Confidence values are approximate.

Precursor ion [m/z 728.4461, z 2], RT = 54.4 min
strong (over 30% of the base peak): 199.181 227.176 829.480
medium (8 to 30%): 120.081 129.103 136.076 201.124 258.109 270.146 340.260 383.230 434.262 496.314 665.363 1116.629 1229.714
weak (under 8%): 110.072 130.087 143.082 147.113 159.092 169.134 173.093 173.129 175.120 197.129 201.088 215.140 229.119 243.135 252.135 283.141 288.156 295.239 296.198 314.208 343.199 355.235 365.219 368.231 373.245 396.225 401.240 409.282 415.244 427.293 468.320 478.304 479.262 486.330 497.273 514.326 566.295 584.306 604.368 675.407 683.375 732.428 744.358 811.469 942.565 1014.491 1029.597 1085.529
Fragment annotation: y1-H2O = 129.103, y1-NH3 = 130.087, y1 = 147.113, int LS-CO = 173.129, int IT-H2O = 197.129, a2 = 199.181, int LS = 201.124, int IT = 215.140, b2 = 227.176, int LSS-H2O = 270.146, int PGAG = 283.141, int LSS = 288.156, int ILS-H2O = 296.198, int ILS = 314.208, b3 = 340.260, int AGIT = 343.199, int PGAGI = 396.225, int ILSS = 401.240, b4-H2O = 409.282, y9++ = 415.244, b4 = 427.293, y4 = 434.262, a5 = 486.330, b5-H2O = 496.314, int PGAGIT = 497.273, b5 = 514.326, y6 = 604.368, y7 = 675.407, y8 = 732.428, y9-H2O = 811.469, y9 = 829.480, y10 = 942.565, y11 = 1029.597, y12 = 1116.629, y13 = 1229.714
Peptide matches:
* IILSSIPGAGITSVK (very strong, 99%)
Mass error: +4.7 ppm
Bond coverage: 10 of 14
Order taken from the database: G10-I11, T12-V14

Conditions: The peptides result from digestion with trypsin. Tandem mass spectra were obtained on Q Exactive HF by means of HCD fragmentation.